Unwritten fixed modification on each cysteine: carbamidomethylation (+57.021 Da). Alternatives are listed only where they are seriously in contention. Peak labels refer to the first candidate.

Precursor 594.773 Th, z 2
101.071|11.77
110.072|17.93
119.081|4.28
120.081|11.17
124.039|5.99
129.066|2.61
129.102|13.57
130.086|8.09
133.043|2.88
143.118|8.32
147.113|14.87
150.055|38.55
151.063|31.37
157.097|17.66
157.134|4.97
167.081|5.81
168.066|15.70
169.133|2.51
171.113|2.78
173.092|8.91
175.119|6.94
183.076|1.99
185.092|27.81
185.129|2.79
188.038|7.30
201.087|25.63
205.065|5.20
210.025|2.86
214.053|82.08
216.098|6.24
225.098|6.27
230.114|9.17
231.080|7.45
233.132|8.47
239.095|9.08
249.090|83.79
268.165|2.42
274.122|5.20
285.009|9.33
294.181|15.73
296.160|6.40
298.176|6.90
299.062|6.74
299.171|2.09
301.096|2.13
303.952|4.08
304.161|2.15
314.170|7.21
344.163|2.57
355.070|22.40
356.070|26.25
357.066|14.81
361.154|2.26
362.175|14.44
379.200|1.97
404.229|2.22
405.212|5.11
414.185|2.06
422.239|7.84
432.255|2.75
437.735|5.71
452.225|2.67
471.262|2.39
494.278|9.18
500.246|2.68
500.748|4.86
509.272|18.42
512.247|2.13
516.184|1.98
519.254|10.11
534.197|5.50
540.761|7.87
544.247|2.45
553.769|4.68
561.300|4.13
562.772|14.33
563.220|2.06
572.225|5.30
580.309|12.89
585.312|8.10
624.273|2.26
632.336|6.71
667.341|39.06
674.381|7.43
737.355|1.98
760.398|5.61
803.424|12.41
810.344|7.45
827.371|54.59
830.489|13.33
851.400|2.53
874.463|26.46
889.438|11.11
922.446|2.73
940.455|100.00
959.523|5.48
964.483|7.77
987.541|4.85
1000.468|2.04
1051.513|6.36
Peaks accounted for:
y1 +K	147.113
y2 +F	294.181
y3 +Q	422.239
y4 +S	509.272
y5 +A	580.309
y6 +S	667.341
y7 +C	827.371
y7++	414.185
y8 +L	940.455
y9++ +M(+15.99)	544.247
b2 +TM(+15.99)	249.090
b3 +L	362.175
y1-H2O	129.102
y1-NH3	130.086
y3-H2O	404.229
y3-NH3	405.212
y7-NH3	810.344
y8-H2O	922.446
y9-CH4SO++	512.247
b2-CH4SO	185.092
b2-H2O	231.080
b3-CH4SO	298.176
b3-H2O	344.163
prec-CH4SO++	562.772
internal LCS	361.154
Imm-Q	101.071
Imm-F	120.081
Imm-C(cam)	133.043
Best match: TM(+15.99)LCSASQFK - near certain
Modifications: oxidation on M2
Matched intensity: 43%
Cleavages seen: 9 of 9
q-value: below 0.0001
Protein: CWF19-like protein 1 (Cwf19l1, Q8CI33)
Residues: 138-147
Neutral mass: 1187.531 Da
Residues whose order the peaks leave open: none

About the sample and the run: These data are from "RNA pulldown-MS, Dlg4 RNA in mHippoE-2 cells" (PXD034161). Derived from Mus musculus. The sample: strain: mHippoE-2; material: hippocampal cell line lysate; extract: RNA pulldown, streptavidin-agarose, biotin elution. enzyme=trypsin. Instrument: Q Exactive HF.